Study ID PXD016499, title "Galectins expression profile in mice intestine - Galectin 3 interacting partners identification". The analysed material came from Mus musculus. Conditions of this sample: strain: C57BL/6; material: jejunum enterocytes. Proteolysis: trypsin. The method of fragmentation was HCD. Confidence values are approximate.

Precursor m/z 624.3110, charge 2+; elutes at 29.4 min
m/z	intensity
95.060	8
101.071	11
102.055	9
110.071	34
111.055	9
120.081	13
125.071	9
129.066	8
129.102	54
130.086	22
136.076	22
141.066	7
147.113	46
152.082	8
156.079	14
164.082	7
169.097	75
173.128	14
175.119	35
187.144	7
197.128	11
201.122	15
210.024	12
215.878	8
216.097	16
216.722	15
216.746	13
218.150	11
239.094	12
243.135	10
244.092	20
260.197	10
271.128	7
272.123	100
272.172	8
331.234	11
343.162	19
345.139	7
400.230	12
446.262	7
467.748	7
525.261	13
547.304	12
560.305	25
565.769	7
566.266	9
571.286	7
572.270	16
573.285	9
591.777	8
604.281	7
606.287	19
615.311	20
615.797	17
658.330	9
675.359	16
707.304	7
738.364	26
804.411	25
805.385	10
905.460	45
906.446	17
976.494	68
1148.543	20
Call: VD[Carbamidomethyl]ATEQTDLAK (0.80) / [Carbamidomethyl]-VDATEQTDLAK (0.10)
The doubt is over which residue is modified.
Peaks accounted for, assuming the first: 272.123 = b2; 976.494 = y9; 129.102 = y1-H2O; 147.113 = y1; 905.460 = y8; 804.411 = y7; 130.086 = y1-NH3; 1148.543 = y10; 615.311 = prec-H2O^2+; 244.092 = D[Carbamidomethyl]A internal; 343.162 = b3; 615.797 = prec-NH3^2+; 675.359 = y6; 216.097 = D[Carbamidomethyl]A-CO internal; 201.122 = y2-NH3; 547.304 = y5; 101.071 = Q immonium; 331.234 = y3; 218.150 = y2; 566.266 = y10-NH3^2+; 658.330 = y6-NH3; 102.055 = E immonium; 565.769 = y10-H2O^2+; 446.262 = y4; 345.139 = D[Carbamidomethyl]AT internal